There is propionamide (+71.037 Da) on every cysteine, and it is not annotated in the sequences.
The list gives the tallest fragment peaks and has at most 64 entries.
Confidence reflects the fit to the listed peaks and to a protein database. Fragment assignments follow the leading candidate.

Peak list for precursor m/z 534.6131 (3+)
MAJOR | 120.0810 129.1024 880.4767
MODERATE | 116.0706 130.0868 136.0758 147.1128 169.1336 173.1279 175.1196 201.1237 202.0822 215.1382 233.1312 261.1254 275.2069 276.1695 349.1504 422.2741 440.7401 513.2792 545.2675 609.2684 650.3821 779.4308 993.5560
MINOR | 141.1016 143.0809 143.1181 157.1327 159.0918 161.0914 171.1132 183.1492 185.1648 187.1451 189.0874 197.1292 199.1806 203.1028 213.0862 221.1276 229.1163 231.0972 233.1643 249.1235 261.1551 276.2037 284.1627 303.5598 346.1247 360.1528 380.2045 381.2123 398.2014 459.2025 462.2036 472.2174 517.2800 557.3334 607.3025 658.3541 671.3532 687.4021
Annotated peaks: 147.1128 y1 | 275.2069 y2 | 422.2741 y3 | 650.3821 y5 | 779.4308 y6 | 880.4767 y7 | 440.7401 y7(2+) | 993.5560 y8 | 671.3532 y11(2+) | 261.1254 b2 | 462.2036 b4 | 609.2684 b5 | 129.1024 y1-H2O | 130.0868 y1-NH3 | 381.2123 y6-H2O(2+) | 197.1292 b2-CH4SO | 398.2014 b4-CH4SO | 545.2675 b5-CH4SO | 658.3541 b6-CH4SO | 233.1312 a2 | 513.2792 p-CH4SO(3+) | 173.1279 int(LS-CO) | 187.1451 int(LT-CO) | 201.1237 int(LS) | 202.0822 int(SN) | 203.1028 int(TE-CO) | 213.0862 int(TE-H2O) | 215.1382 int(LT) | 229.1163 int(DL) | 231.0972 int(TE) | 276.1695 int(FK) | 346.1247 int(TED) | 349.1504 int(SNF) | 120.0810 immonium F
ID: M[Oxidation]LSNFLTEDLFKK
Probability correct: 99%
Close rivals: none found
Formula: C73H116N16O22S | Intensity explained: 72% | Bond coverage: 9 of 12 | Precursor neutral mass: 1600.817 Da | Order not fixed by the main ion series: M1-L2, S3-N4, D9-L10

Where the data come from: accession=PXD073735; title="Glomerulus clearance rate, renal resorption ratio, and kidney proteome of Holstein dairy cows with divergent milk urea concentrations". Source species: Bos taurus. Sample details: strain: German Holstein; material: kidney cortex and medulla; medium: total mixed ration, 15% crude protein. The protease here was trypsin. Instrument for these spectra: Q Exactive HF.